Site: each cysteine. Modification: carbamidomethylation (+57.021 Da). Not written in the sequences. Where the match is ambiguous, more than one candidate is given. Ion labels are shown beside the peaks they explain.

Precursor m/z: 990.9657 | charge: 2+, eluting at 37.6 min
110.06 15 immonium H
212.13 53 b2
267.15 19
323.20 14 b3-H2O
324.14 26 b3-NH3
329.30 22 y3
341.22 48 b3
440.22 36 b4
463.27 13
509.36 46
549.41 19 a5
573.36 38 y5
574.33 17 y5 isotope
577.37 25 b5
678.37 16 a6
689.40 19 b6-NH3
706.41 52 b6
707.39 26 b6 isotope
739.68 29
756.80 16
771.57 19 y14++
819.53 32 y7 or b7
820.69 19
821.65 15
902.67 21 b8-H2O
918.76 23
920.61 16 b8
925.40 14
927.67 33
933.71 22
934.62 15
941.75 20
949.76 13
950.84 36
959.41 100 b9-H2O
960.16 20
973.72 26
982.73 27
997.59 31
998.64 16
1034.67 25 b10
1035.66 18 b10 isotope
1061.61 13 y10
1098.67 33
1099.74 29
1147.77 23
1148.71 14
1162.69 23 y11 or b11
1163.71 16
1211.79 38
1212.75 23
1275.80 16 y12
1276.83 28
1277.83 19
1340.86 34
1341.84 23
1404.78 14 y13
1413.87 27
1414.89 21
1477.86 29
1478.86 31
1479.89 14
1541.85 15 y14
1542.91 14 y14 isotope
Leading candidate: NPEVHELTGGQM(+15.99)VPM(+15.99)PGR
Reliability: firm
PTMs: oxidation on M12 and oxidation on M15
Mass error: -1.3 ppm
Share of listed intensity explained: 47%
Bond coverage: 9 of 17
Protein: Heat shock protein HSP28 (HSP28, S8F5A4)
Organism: Toxoplasma gondii
Neutral mass: 1979.917 Da
Order not shown by the fragments: N1-P2, L7-T8, Q11-V13, P14-M15, P16-R18

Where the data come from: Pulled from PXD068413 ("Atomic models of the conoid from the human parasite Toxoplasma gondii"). The sample was taken from Toxoplasma gondii. Peptides were generated by digestion with trypsin. Source instrument: Orbitrap Eclipse. Fragments were measured at unit resolution, so match them within 0.5 m/z.